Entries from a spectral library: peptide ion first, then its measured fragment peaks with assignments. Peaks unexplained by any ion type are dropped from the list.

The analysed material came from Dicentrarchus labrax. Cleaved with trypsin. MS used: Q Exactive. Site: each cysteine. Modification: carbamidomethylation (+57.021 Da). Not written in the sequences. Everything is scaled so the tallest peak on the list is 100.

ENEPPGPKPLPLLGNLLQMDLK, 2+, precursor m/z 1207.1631
(183.149; 9) = internal-PL-CO
(199.108; 5) = internal-EP-CO
(211.144; 6) = internal-PL
(226.082; 11) = b2-H2O
(226.155; 15) = internal-PK
(227.102; 9) = internal-EP
(242.149; 11) = internal-LQ
(242.186; 6) = y2-H2O
(244.092; 8) = b2
(247.074; 5) = internal-MD
(252.134; 13) = internal-PPG
(260.197; 49) = y2
(285.155; 12) = internal-LGN
(355.125; 7) = b3-H2O
(373.134; 5) = b3
(375.133; 14) = internal-QMD
(375.222; 22) = y3
(380.228; 11) = internal-PGPK
(477.282; 42) = internal-PPGPK
(488.216; 10) = internal-LQMD
(506.263; 25) = y4
(590.366; 5) = internal-PGPKPL
(608.378; 7) = internal-PLLGNL
(617.297; 12) = y5-NH3
(624.262; 5) = b6
(634.323; 25) = y5
(747.403; 18) = y6
(777.420; 7) = b15++
(777.919; 10) = b15++ isotope
(833.960; 9) = b16++
(849.406; 5) = b8
(860.486; 6) = y7
(1012.087; 5) = y19-H2O++
(1021.097; 65) = y19++
(1021.597; 100) = y19++ isotope
(1031.555; 18) = y9
(1059.545; 15) = b10
(1144.635; 7) = y10
(1198.153; 27) = prec-H2O++
(1198.653; 44) = prec-NH3++
(1269.683; 7) = b12
(1354.773; 26) = y12
(1382.770; 12) = b13
(1553.825; 9) = b15
(1564.913; 24) = y14
(1666.923; 14) = b16
(1779.997; 12) = b17
(1781.004; 14) = b17 isotope
(1790.061; 9) = y16
(1847.086; 8) = y17
(1944.130; 11) = y18
(1945.140; 19) = y18 isotope
(2154.132; 11) = b20
Confidence: 99%

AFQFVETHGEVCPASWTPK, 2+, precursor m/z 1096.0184
(159.092; 20) = Imm-W
(219.112; 16) = b2
(244.166; 100) = y2
(276.134; 22) = internal-FQ
(345.212; 25) = y3
(347.171; 64) = b3
(786.415; 22) = y7
(946.448; 29) = y8
(1146.529; 19) = b10
(1231.574; 42) = y11
(1245.592; 33) = b11
(1368.632; 35) = y12
(1405.615; 35) = b12
(1469.686; 21) = y13
(1580.720; 22) = y14-H2O
(1598.726; 30) = y14
(1599.725; 32) = y14 isotope
(1642.730; 25) = b15-H2O
Confidence: 99%

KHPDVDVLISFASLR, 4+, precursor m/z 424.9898
(120.081; 100) = Imm-F
(158.092; 9) = y1-NH3
(159.077; 1) = internal-AS
(173.129; 12) = internal-IS-CO
(175.119; 29) = y1
(183.113; 3) = internal-IS-H2O
(185.092; 2) = internal-PD-CO
(187.108; 8) = internal-DV-CO
(191.118; 4) = internal-FA-CO
(199.181; 5) = internal-LI-CO
(201.123; 7) = internal-IS
(207.113; 34) = internal-SF-CO
(213.087; 6) = internal-PD
(215.103; 5) = internal-DV
(219.113; 4) = internal-FA
(227.175; 2) = internal-LI
(231.112; 2) = b4-NH3++
(235.108; 8) = internal-SF
(235.119; 2) = internal-HP
(248.151; 2) = b2-H2O
(249.135; 4) = b2-NH3
(266.161; 12) = b2
(271.176; 10) = y2-NH3
(288.134; 2) = internal-SFA-H2O
(288.168; 1) = y5-H2O++
(288.203; 9) = y2
(297.173; 1) = y5++
(306.145; 4) = internal-SFA
(312.154; 5) = internal-PDV
(328.185; 2) = internal-DVL
(330.128; 1) = internal-DVD
(346.671; 8) = b6++
(357.225; 1) = y3-H2O
(358.208; 8) = y3-NH3
(375.235; 47) = y3
(396.206; 10) = b7++
(427.182; 15) = internal-PDVD
(428.261; 6) = y4-H2O
(429.244; 4) = y4-NH3
(446.272; 86) = y4
(452.747; 5) = b8++
(461.215; 2) = b4-NH3
(478.240; 3) = b4
(526.251; 8) = internal-PDVDV
(549.312; 2) = a5
(560.282; 1) = b5-NH3
(575.329; 2) = y5-H2O
(576.316; 2) = y5-NH3
(577.312; 4) = b5
(593.340; 42) = y5
(639.335; 3) = internal-PDVDVL
(662.361; 8) = y6-H2O
(674.325; 3) = b6-H2O
(675.310; 2) = b6-NH3
(680.372; 68) = y6
(692.336; 30) = b6
(763.409; 5) = a7
(773.395; 4) = b7-H2O
(774.385; 4) = b7-NH3
(775.448; 2) = y7-H2O
(791.404; 46) = b7
(793.457; 4) = y7
(876.495; 2) = a8
(886.477; 4) = b8-H2O
(904.487; 26) = b8
(1017.574; 1) = b9
Confidence: 99%

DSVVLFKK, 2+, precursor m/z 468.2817
(72.082; 100) = Imm-V
(84.081; 15) = Imm-K-NH3
(86.097; 45) = Imm-L/I
(88.040; 8) = a1
(101.108; 2) = Imm-K
(120.081; 17) = Imm-F
(129.102; 42) = y1-H2O
(130.086; 8) = y1-NH3
(147.113; 13) = y1
(159.113; 8) = internal-SV-CO
(169.097; 2) = internal-SV-H2O
(171.149; 8) = internal-VV-CO
(175.071; 20) = a2
(185.056; 5) = b2-H2O
(185.165; 4) = internal-VL-CO
(187.108; 3) = internal-SV
(199.144; 5) = internal-VV
(203.066; 21) = b2
(213.160; 7) = internal-VL
(233.165; 2) = internal-LF-CO
(257.197; 3) = y2-H2O
(261.160; 2) = internal-LF
(274.140; 2) = a3
(275.208; 17) = y2
(276.171; 19) = internal-FK
(284.124; 28) = b3-H2O
(302.134; 12) = b3
(312.228; 3) = internal-VVL
(317.718; 2) = y5++
(360.228; 2) = internal-VLF
(367.253; 2) = y6++
(389.255; 2) = internal-LFK
(401.203; 4) = b4
(410.768; 2) = y7++
(422.276; 15) = y3
(488.322; 2) = internal-VLFK
(535.361; 20) = y4
(634.428; 24) = y5
(733.498; 4) = y6
Confidence: 99%

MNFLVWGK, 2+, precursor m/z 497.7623
(72.082; 15) = Imm-V
(84.081; 13) = Imm-K-NH3
(86.097; 63) = Imm-L/I
(87.056; 3) = Imm-N
(104.053; 100) = Imm-M
(120.081; 20) = Imm-F
(129.102; 21) = y1-H2O
(130.086; 6) = y1-NH3
(147.113; 11) = y1
(159.092; 15) = Imm-W
(186.124; 6) = y2-H2O
(187.107; 2) = y2-NH3
(204.134; 30) = y2
(218.096; 3) = a2
(229.064; 15) = b2-NH3
(233.165; 6) = internal-FL-CO
(234.123; 4) = internal-NF-CO
(246.091; 32) = b2
(258.160; 2) = internal-VW-CO
(261.160; 13) = internal-FL
(262.118; 7) = internal-NF
(286.155; 6) = internal-VW
(343.175; 2) = internal-VWG
(360.228; 4) = internal-FLV
(372.201; 1) = y3-H2O
(373.187; 3) = y3-NH3
(375.202; 10) = internal-NFL
(376.133; 2) = b3-NH3
(390.213; 48) = y3
(393.159; 9) = b3
(456.260; 3) = internal-LVWG
(474.271; 2) = internal-NFLV
(489.282; 26) = y4
(602.366; 11) = y5
(749.431; 10) = y6
(863.477; 2) = y7
Confidence: 99%